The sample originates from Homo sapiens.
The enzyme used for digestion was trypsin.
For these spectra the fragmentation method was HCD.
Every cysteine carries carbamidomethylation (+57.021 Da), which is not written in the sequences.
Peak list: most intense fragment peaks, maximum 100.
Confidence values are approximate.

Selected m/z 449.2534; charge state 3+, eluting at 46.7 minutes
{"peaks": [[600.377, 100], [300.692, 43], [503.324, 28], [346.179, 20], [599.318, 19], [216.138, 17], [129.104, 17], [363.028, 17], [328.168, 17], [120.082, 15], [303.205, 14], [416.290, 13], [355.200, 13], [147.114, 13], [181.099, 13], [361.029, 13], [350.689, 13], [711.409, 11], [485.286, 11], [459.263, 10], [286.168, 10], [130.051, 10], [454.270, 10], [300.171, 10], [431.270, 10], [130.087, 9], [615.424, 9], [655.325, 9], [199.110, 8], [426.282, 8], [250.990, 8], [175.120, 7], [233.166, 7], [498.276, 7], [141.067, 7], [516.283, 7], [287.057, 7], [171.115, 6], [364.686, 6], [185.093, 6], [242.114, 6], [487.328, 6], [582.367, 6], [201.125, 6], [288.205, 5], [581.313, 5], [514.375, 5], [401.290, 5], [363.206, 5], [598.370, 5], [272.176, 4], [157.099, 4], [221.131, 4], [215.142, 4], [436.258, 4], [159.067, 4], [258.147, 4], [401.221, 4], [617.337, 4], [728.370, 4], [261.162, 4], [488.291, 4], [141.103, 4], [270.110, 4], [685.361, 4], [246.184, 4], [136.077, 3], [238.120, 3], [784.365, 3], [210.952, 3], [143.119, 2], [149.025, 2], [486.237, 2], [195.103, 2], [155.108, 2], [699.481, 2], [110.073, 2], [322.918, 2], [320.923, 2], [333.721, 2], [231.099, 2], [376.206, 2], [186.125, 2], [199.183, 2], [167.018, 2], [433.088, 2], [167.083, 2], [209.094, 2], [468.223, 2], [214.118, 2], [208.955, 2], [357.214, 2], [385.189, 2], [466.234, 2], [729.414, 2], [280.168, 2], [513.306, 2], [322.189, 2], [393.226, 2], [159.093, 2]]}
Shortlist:
  PTFIGTEPSLGVK [99%]
Mods: none
Monoisotopic mass: 1344.7289 Da
Share of listed intensity explained: 61%
Protein match: Branched-chain-amino-acid aminotransferase, cytosolic (BCAT1, P54687)
Residues: 164-176
Species: Homo sapiens
Ion assignments: 120.082 imm F, 129.104 y1-H2O, 130.087 y1-NH3, 147.114 y1, 157.099 int GV, 167.083 int PS-H2O, 171.115 a2, 181.099 b2-H2O, 185.093 int PS, 199.110 b2, 201.125 int SL, 231.099 int TE, 233.166 int FI-CO, 246.184 y2, 258.147 int SLG, 261.162 int FI, 300.692 y6²⁺, 303.205 y3, 328.168 b3-H2O, 346.179 b3, 355.200 int PSLG, 357.214 int SLGV, 416.290 y4, 431.270 a4, 454.270 int PSLGV, 459.263 b4, 488.291 a5, 498.276 b5-H2O, 503.324 y5, 516.283 b5, 582.367 y6-H2O, 599.318 b6-H2O, 600.377 y6, 617.337 b6, 711.409 y7-H2O, 728.370 b7-H2O, 729.414 y7